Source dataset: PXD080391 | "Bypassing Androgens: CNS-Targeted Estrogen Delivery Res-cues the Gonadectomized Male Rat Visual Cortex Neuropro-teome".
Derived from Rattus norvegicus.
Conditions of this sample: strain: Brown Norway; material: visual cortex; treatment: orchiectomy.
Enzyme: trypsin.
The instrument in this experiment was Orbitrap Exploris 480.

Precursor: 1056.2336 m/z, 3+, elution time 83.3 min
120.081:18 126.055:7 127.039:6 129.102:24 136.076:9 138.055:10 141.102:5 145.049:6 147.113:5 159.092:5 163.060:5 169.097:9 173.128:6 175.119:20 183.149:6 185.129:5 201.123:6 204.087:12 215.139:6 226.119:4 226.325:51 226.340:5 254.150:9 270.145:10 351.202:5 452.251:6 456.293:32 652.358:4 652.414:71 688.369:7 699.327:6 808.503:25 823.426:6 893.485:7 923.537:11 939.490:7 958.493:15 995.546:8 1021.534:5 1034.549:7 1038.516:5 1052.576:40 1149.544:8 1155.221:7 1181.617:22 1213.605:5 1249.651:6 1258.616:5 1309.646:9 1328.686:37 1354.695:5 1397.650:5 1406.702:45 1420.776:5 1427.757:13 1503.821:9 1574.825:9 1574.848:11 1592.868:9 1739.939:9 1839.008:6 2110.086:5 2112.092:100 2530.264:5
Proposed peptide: TKHKSEVEIPATVTAFVFEEDGVPVPALR
ID confidence: fairly confident
Mods: none | Mass error: +2.5 ppm | Bond coverage: 13 of 28 | Source protein: Beta-adducin (Add2, Q05764) | Species: Rattus norvegicus
Interpreted peaks:
ion	m/z
Imm-F	120.081
int. PA-CO	141.102
int. PA	169.097
int. TV-CO	173.128
y1	175.119
int. AL	185.129
int. TV	201.123
int. GVP	254.150
int. PAT	270.145
y4	456.293
b12-H2O++	652.358
y6	652.414
y8	808.503
y15++	823.426
y9	923.537
b8	939.490
b9	1052.576
y11	1181.617
y12	1328.686
b13	1420.776
y13	1427.757
b14-H2O	1503.821
y14	1574.825
b15-H2O	1574.848
b15	1592.868
b16	1739.939
b17	1839.008